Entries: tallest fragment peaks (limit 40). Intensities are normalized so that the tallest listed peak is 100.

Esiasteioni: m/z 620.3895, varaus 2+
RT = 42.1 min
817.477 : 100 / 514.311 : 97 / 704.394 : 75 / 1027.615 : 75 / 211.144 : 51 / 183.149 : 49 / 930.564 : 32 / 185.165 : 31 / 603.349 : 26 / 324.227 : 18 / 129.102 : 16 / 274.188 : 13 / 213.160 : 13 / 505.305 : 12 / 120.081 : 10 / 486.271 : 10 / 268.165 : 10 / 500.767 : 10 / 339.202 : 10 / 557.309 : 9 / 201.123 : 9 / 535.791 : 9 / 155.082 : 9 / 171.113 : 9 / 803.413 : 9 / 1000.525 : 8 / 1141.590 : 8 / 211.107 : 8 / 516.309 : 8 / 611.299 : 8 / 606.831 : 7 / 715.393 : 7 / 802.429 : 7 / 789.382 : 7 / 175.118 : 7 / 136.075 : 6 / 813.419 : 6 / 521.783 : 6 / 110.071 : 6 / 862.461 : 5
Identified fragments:
  175.118 y1 +R
  274.188 y2 +V
  516.309 y4 +LE
  603.349 y5 +S
  704.394 y6 +T
  817.477 y7 +L
  930.564 y8 +L
  1027.615 y9 +P
  514.311 y9++
  213.160 b2 +VL
  505.305 y9-H2O++
  185.165 a2
  183.149 int LP-CO
  201.123 int SL
  211.144 int LP
  324.227 int LPL
Top hit: VLPLLTSLEVR
How sure: firm, 99%
PTMs: none
Elemental formula: C57H102N14O16
Theoretical neutral mass: 1238.7598 Da
Source protein: ApaG domain-containing protein (Amuc_1768, B2UMN0)
Position in protein: 2-12
Protein's organism: Akkermansia muciniphila
Measured neutral mass: 1238.764 Da
Order not shown by the fragments: V1-L2, L8-E9

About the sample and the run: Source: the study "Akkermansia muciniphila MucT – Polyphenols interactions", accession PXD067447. The biological material was derived from Akkermansia muciniphila ATCC BAA-835. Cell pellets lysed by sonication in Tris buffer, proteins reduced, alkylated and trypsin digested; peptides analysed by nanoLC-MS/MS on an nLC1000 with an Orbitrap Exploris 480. Experimental condition: strain: MucT (ATCC BAA-835); material: cells; medium: basal medium; treatment: vehicle control; time: 12 h. Proteolysis: trypsin. How were the spectra acquired? On Orbitrap Exploris 480, using HCD.